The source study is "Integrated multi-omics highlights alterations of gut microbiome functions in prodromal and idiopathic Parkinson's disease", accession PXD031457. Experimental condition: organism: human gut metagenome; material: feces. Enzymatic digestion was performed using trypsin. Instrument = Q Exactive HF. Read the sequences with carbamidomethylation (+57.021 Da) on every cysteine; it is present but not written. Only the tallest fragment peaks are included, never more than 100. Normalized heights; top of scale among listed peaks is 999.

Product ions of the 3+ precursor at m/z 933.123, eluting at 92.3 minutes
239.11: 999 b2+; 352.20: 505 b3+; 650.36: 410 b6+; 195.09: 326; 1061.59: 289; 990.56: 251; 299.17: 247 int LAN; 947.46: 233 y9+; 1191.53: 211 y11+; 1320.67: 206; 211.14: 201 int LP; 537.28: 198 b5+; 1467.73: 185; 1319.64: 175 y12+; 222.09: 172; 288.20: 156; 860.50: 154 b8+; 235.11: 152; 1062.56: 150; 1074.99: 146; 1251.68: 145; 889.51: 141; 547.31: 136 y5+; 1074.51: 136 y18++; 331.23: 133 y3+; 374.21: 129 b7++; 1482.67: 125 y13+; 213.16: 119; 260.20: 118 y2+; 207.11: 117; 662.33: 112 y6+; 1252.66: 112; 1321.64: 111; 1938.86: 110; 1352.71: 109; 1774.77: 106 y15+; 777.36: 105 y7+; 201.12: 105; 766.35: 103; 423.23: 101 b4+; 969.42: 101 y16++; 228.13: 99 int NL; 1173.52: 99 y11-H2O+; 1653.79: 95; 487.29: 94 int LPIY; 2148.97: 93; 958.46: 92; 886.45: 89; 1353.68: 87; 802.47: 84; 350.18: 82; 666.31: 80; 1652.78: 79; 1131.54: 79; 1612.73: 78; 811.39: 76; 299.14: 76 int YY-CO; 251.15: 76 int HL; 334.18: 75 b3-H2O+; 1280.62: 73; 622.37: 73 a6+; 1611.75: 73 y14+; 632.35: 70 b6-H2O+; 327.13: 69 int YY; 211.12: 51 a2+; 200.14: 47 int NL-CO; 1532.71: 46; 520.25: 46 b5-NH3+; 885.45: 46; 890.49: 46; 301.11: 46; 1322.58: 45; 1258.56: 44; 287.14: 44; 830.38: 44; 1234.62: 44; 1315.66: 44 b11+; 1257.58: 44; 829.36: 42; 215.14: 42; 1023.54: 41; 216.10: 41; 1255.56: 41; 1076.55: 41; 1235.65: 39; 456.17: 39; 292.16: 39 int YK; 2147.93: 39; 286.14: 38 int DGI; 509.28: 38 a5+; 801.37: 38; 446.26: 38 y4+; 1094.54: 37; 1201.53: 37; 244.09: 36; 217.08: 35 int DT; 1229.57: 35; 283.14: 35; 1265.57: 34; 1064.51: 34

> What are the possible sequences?
  THLANLPIYYEYKEDGIDDTDAIK [firm]

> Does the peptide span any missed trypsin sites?
The sequence shows 1: after K13.